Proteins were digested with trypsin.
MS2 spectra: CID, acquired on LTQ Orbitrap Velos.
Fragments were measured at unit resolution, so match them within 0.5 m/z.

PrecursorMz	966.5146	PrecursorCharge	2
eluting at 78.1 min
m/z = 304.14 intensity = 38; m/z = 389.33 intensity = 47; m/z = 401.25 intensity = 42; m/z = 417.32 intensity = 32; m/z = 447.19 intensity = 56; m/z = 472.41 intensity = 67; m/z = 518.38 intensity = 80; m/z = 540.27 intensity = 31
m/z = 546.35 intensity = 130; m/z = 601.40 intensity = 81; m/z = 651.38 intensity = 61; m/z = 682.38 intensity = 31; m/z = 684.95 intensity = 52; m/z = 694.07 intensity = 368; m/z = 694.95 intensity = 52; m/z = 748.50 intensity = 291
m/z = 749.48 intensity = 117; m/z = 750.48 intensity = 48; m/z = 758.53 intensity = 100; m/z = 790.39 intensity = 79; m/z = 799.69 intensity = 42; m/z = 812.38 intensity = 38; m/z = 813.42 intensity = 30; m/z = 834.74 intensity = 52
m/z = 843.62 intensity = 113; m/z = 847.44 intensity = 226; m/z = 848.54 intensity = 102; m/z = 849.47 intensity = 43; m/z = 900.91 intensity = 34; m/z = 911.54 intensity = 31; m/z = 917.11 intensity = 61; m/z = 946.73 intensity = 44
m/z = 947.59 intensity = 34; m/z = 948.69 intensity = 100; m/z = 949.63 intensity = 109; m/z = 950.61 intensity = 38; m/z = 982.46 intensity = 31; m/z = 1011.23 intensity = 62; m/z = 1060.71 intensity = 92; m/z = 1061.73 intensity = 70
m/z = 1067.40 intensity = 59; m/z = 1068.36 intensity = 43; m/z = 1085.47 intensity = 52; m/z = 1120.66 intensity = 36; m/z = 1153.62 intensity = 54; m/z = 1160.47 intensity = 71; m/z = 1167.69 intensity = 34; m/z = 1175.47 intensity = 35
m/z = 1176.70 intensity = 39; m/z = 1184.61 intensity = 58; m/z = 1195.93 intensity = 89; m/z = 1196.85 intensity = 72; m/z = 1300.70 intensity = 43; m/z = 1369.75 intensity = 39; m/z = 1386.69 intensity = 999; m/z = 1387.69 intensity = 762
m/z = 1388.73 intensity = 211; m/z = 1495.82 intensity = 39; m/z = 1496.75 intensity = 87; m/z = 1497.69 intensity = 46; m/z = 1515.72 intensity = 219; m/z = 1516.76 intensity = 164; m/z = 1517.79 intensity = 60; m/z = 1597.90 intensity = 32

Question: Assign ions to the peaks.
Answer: y3 (401.25), y4 (472.41), y5 (601.40), y6 (748.50), y7 (847.44), y8 (946.73), y9 (1060.71), y12 (1386.69), y12(2+) (694.07), y13 (1515.72), y13(2+) (758.53), y15(2+) (843.62), y16(2+) (917.11), b3 (304.14), b4 (417.32), b5 (546.35), b10 (1085.47), b11 (1184.61), y12-NH3 (1369.75), b11-NH3 (1167.69), a4 (389.33), a5 (518.38), y6 isotope (749.48), y7 isotope (848.54), y8 isotope (947.59), y9 isotope (1061.73), y12 isotope (1387.69), y13 isotope (1516.76)

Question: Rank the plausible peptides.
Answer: VFGIEPNDNVVFEAIIR - confident

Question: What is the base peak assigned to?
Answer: The ion at m/z 1386.69 is y12, corresponding to the last 12 residues (PNDNVVFEAIIR), charge 1+.

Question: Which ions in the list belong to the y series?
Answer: y3, y4, y5, y6, y7, y8, y9, y12, y13, y15 and y16.

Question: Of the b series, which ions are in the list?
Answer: b3, b4, b5, b10 and b11.